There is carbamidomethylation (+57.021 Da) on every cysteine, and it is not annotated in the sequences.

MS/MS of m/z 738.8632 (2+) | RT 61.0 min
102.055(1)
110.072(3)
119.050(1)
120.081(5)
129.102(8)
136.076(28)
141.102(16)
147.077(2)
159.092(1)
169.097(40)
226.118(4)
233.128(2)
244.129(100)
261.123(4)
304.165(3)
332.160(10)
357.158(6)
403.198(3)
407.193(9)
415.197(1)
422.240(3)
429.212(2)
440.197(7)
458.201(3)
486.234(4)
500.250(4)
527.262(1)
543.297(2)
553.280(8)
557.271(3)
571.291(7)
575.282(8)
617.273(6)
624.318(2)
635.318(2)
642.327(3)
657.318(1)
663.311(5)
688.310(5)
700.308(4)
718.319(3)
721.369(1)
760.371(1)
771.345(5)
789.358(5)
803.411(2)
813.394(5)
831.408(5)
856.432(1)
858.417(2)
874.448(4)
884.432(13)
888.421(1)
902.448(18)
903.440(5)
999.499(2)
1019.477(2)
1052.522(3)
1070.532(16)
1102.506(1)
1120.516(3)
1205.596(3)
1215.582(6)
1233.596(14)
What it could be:
#1 APYPGAMTIPAYPAG [confident]
Calculated monoisotopic mass: 1475.7119 Da
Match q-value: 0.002
Measured neutral mass: 1475.712 Da
What each peak is: y(2) 147.08 | y(3) 244.13 | y(4) 407.19 | y(6) 575.28 | b(2) 169.10 | b(3) 332.16 | b(4) 429.21 | b(5) 486.23 | b(6) 557.27 | b(7) 688.31 | b(8) 789.36 | b(9) 902.45 | b(10) 999.50 | b(11) 1070.53 | b(12) 1233.60 | y(3)-H2O 226.12 | b(8)-H2O 771.35 | b(9)-H2O 884.43 | b(11)-H2O 1052.52 | b(12)-H2O 1215.58 | a(2) 141.10 | a(3) 304.17 | a(9) 874.45 | a(12) 1205.60 | int. PY-CO 233.13 | int. PY 261.12 | int. PGAM 357.16 | int. AYPA 403.20 | int. PYPG 415.20 | int. PAYPA 500.25 | int. PGAMTI 571.29 | int. PYPGAM 617.27 | imm(Y) 136.08

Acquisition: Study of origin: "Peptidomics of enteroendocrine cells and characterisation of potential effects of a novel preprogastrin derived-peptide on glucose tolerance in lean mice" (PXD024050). Sample organism: Mus musculus. Keep in mind that nobody digested this sample with a protease before measuring it. Instrument of acquisition: Q Exactive.